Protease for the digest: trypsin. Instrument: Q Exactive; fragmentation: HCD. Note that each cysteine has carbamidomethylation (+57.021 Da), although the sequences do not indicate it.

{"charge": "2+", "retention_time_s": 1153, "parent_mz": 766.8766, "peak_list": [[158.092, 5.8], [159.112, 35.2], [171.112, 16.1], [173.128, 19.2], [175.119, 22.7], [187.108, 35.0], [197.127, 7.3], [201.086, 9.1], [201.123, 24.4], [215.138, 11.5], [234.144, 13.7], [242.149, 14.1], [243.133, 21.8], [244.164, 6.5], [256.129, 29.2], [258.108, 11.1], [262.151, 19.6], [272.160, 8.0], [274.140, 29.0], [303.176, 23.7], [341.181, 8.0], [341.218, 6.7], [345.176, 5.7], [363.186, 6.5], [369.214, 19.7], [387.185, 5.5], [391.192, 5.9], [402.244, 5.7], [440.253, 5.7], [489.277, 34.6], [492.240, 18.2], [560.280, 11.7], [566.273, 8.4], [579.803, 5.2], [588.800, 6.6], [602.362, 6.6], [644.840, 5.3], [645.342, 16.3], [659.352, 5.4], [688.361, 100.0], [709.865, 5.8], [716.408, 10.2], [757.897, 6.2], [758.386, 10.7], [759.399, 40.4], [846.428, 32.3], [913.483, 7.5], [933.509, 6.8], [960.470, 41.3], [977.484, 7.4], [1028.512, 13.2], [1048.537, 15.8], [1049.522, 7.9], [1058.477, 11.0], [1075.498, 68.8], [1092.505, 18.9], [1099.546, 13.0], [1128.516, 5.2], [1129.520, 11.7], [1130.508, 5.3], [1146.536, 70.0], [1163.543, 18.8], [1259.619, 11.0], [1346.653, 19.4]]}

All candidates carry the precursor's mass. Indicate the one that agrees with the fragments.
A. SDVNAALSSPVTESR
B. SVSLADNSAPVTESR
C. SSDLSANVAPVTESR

Candidate B, SVSLADNSAPVTESR. b and y ions matched in the spectrum: 5 for A, 14 for B and 6 for C.

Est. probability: 0.99
Fragment ions:
ion	m/z
y1-NH3	158.092
a2	159.112
internal-SL-CO	173.128
y1	175.119
b2	187.108
internal-PV	197.127
internal-SL	201.123
b3-H2O	256.129
y2	262.151
internal-SLA	272.160
b3	274.140
b4-H2O	369.214
internal-SLAD	387.185
y3	391.192
b5-H2O	440.253
y4	492.240
y6	688.361
y7	759.399
y8	846.428
y9	960.470
y10-NH3	1058.477
y10	1075.498
y11-H2O	1128.516
y11-NH3	1129.520
y11	1146.536
y12	1259.619
y13	1346.653